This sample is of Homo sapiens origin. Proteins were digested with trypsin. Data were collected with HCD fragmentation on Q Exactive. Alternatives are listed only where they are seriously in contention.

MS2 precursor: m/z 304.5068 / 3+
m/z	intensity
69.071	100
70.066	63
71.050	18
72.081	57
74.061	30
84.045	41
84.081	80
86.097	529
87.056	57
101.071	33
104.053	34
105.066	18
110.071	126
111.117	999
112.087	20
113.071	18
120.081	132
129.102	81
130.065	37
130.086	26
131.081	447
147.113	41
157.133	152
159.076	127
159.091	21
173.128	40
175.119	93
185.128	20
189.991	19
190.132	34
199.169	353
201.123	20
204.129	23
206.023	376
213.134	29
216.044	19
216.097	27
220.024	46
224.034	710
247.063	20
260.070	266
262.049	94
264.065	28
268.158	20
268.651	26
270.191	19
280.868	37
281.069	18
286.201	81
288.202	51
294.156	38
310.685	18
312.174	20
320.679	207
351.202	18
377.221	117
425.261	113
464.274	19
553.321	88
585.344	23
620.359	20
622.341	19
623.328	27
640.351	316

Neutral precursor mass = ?
It comes to 910.499 Da, via (m/z − 1.00728) × 3.

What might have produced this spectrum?
SAISQHLR
Match confidence: confident, 99%
Other contenders: none close

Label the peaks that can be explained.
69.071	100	?
70.066	63	?
71.050	18	?
72.081	57	?
74.061	30	?
84.045	41	immonium Q-NH3
84.081	80	?
86.097	529	immonium L/I
87.056	57	?
101.071	33	immonium Q
104.053	34	?
105.066	18	?
110.071	126	immonium H
111.117	999	?
112.087	20	immonium R-NH3
113.071	18	?
120.081	132	?
129.102	81	?
130.065	37	?
130.086	26	?
131.081	447	a2
147.113	41	?
157.133	152	?
159.076	127	b2
159.091	21	?
173.128	40	?
175.119	93	y1
185.128	20	?
189.991	19	?
190.132	34	?
199.169	353	?
201.123	20	?
204.129	23	?
206.023	376	?
213.134	29	y3^2
216.044	19	?
216.097	27	?
220.024	46	?
224.034	710	?
247.063	20	?
260.070	266	?
262.049	94	?
264.065	28	?
268.158	20	?
268.651	26	y4-NH3^2
270.191	19	y2-H2O
280.868	37	?
281.069	18	?
286.201	81	?
288.202	51	y2
294.156	38	?
310.685	18	?
312.174	20	?
320.679	207	y5^2
351.202	18	?
377.221	117	y6^2
425.261	113	y3
464.274	19	?
553.321	88	y4
585.344	23	?
620.359	20	?
622.341	19	y5-H2O
623.328	27	y5-NH3
640.351	316	y5

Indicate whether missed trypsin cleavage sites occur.
No.